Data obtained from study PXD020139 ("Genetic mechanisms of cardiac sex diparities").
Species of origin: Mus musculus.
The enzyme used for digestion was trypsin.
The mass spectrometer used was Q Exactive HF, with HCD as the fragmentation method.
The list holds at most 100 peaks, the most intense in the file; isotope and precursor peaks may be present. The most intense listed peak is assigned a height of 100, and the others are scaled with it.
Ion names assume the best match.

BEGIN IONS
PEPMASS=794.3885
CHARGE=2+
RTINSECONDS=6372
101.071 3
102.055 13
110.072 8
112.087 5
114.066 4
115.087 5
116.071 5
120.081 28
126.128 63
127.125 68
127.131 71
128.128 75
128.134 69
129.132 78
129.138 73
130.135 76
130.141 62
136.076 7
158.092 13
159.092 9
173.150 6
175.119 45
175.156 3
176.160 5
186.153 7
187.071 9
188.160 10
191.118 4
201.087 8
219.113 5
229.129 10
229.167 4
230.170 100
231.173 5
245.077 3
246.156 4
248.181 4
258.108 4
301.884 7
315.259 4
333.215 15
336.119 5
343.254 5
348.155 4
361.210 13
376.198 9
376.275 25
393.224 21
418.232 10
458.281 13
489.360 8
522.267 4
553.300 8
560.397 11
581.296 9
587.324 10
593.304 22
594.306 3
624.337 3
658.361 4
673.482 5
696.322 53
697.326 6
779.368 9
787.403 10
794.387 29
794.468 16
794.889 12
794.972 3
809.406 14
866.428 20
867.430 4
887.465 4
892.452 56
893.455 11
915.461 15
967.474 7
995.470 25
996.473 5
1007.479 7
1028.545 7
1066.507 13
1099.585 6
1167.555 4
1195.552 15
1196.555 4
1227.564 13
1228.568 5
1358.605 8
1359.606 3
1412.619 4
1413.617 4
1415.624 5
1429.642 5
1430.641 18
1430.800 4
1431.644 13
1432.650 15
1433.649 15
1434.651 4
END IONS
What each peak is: 102.055 Imm-E, 112.087 Imm-R-NH3, 120.081 Imm-F, 126.128 reporter ion, 127.125 reporter ion, 127.131 reporter ion, 128.128 reporter ion, 128.134 reporter ion, 129.132 reporter ion, 129.138 reporter ion, 130.135 reporter ion, 130.141 reporter ion, 136.076 Imm-Y, 158.092 y1-NH3, 175.119 y1, 187.071 internal GE, 191.118 internal FA-CO, 201.087 internal EA, 219.113 internal FA, 229.129 y2-NH3, 230.170 whole tag, 231.173 whole tag iso1, 246.156 y2, 258.108 internal GEA, 333.215 a1, 336.119 internal GYD, 348.155 internal AEF, 361.210 b1, 376.198 y3-NH3, 393.224 y3, 418.232 b2, 522.267 y4, 553.300 a3, 581.296 b3, 593.304 y5, 594.306 y5 iso1, 696.322 b4, 697.326 b4 iso1, 779.368 y7, 794.387 precursor++, 794.889 precursor++ iso1, 809.406 b5, 866.428 b6, 867.430 b6 iso1, 892.452 y8, 893.455 y8 iso1, 967.474 a7, 995.470 b7, 996.473 b7 iso1, 1007.479 y9, 1066.507 b8, 1167.555 a9, 1195.552 b9, 1196.555 b9 iso1, 1227.564 y11, 1228.568 y11 iso1
Match: (tmt)-MGYDLGEAEFAR (0.99)
Mods: a TMT 6/10/11-plex tag on the N-terminus; Formula: C67[13C]4H107N16[15N]O22S; Monoisotopic mass: 1586.7602 Da; Intensity explained: 80%; Order not fixed by the main ion series: none